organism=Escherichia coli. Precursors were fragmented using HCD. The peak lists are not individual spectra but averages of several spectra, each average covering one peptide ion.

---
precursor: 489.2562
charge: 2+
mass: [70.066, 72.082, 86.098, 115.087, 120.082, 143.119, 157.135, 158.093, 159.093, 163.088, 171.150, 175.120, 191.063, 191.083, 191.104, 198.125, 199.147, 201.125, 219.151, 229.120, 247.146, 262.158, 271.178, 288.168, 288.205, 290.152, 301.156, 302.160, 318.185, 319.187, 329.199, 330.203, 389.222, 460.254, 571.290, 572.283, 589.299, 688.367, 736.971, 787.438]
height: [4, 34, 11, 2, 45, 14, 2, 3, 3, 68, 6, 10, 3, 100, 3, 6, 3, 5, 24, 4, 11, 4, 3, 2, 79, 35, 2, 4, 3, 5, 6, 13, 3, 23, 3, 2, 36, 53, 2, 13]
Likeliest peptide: [Carbamyl]-FVVEGDLR 99%
Chemical formula: C43H68N12O14 | Protein match: Small ribosomal subunit protein uS13 (rpsM, P0A7S9)
Matched peaks: imm(V) at 72.082, imm(L/I) at 86.098, imm(F) at 120.082, y1-NH3 at 158.093, a1 at 163.088, VV-CO internal at 171.150, y1 at 175.120, b1 at 191.083, VV internal at 199.147, VE-CO internal at 201.125, VE internal at 229.120, a2 at 262.158, y2-NH3 at 271.178, y2 at 288.205, b2 at 290.152, b3 at 389.222, y4 at 460.254, y5-H2O at 571.290, y5 at 589.299, y6 at 688.367, y7 at 787.438